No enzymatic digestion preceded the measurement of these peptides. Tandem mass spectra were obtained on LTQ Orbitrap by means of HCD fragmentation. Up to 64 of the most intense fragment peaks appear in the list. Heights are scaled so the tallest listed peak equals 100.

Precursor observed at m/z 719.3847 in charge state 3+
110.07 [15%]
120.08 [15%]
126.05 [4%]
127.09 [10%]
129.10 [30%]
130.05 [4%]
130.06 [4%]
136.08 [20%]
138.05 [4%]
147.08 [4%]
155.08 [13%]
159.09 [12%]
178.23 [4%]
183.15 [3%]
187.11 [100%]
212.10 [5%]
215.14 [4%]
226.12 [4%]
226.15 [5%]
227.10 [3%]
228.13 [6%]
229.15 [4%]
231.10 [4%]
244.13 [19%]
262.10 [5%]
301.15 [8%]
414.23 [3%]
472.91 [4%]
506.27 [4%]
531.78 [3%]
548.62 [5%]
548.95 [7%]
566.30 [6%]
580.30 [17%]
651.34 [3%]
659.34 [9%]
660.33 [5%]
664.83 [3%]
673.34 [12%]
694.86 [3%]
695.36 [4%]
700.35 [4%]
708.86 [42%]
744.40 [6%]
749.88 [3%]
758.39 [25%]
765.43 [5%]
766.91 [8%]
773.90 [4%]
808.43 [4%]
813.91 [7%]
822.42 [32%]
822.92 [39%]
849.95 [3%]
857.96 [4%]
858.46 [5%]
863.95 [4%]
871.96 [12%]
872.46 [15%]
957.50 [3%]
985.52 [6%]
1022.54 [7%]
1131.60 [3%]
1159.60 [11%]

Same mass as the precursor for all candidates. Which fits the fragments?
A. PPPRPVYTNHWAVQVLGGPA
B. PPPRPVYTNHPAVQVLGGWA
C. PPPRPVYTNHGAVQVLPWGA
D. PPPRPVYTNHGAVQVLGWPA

Candidate A. Matching the b and y ions to the spectrum gives 13 for A, 3 for B, 4 for C and 5 for D.

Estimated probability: 0.99
Peak identities:
ion	m/z
y2	187.11
y3	244.13
y4	301.15
y5	414.23
b9	1022.54
b10	1159.60
b10(2+)	580.30
b11(2+)	673.34
b12(2+)	708.86
b13(2+)	758.39
b14(2+)	822.42
b15(2+)	871.96
b18(2+)	985.52
y3-18	226.12
b11-17(2+)	664.83
b12-17(2+)	700.35
b13-17(2+)	749.88
b14-17(2+)	813.91
a10	1131.60
internal GP-28	127.09
internal GP	155.08
internal GGP	212.10
internal VQ	228.13
immonium H	110.07
immonium Y	136.08
immonium W	159.09
b14(2+) iso1	822.92
b15(2+) iso1	872.46